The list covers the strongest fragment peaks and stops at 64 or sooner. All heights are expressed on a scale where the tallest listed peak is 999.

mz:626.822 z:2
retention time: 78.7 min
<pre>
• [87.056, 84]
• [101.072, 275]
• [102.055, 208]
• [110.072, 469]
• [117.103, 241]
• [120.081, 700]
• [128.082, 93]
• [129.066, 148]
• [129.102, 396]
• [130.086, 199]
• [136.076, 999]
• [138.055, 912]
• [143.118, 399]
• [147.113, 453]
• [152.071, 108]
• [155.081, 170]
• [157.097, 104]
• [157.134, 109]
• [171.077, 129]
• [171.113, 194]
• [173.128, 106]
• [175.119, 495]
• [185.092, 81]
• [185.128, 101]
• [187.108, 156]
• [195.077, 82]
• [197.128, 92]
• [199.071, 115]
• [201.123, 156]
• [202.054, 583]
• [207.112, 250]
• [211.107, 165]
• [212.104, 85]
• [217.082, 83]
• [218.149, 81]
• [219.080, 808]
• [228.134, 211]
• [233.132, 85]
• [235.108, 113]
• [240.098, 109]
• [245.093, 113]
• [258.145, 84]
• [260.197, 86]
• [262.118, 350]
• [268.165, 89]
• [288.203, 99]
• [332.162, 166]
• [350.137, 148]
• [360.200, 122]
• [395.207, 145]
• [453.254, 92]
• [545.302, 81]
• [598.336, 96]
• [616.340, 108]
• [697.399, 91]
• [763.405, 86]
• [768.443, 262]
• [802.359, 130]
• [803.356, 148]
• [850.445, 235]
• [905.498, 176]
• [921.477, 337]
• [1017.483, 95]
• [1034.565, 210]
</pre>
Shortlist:
#1 AM(ox)IASFANNGLK (high)
Chemical formula: C54H89N15O17S | Monoisotopic mass: 1251.6282 Da | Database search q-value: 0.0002 | Neutral mass: 1251.629 Da | Order not shown by the fragments: A1-M2, N8-G10
Fragment assignments:
<pre>
• [87.056, 84] imm. N
• [101.072, 275] ?
• [102.055, 208] ?
• [110.072, 469] ?
• [117.103, 241] ?
• [120.081, 700] imm. F
• [128.082, 93] ?
• [129.066, 148] ?
• [129.102, 396] y1-H2O
• [130.086, 199] y1-NH3
• [136.076, 999] ?
• [138.055, 912] ?
• [143.118, 399] ?
• [147.113, 453] y1
• [152.071, 108] ?
• [155.081, 170] b2-CH4SO
• [157.097, 104] ?
• [157.134, 109] ?
• [171.077, 129] ?
• [171.113, 194] ?
• [173.128, 106] ?
• [175.119, 495] ?
• [185.092, 81] ?
• [185.128, 101] ?
• [187.108, 156] ?
• [195.077, 82] ?
• [197.128, 92] ?
• [199.071, 115] ?
• [201.123, 156] ?
• [202.054, 583] ?
• [207.112, 250] ?
• [211.107, 165] ?
• [212.104, 85] ?
• [217.082, 83] ?
• [218.149, 81] ?
• [219.080, 808] b2
• [228.134, 211] ?
• [233.132, 85] ?
• [235.108, 113] ?
• [240.098, 109] ?
• [245.093, 113] ?
• [258.145, 84] ?
• [260.197, 86] y2
• [262.118, 350] ?
• [268.165, 89] b3-CH4SO
• [288.203, 99] ?
• [332.162, 166] b3
• [350.137, 148] ?
• [360.200, 122] ?
• [395.207, 145] ?
• [453.254, 92] ?
• [545.302, 81] y5
• [598.336, 96] ?
• [616.340, 108] y6
• [697.399, 91] ?
• [763.405, 86] y7
• [768.443, 262] ?
• [802.359, 130] ?
• [803.356, 148] ?
• [850.445, 235] y8
• [905.498, 176] ?
• [921.477, 337] y9
• [1017.483, 95] ?
• [1034.565, 210] y10
</pre>
Looks chimeric with: VQQTDSQNAHAVFYLR [z=3] - y1 175.119, b2 228.134, y2 288.203, y4 598.336, y5 697.399, y6 768.443, y7 905.498

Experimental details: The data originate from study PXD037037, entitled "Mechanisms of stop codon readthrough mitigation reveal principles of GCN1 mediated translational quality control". The study's record names Caenorhabditis elegans and Homo sapiens. Protein digestion was performed with trypsin. The instrument in this experiment was Q Exactive HF; ions were fragmented by HCD.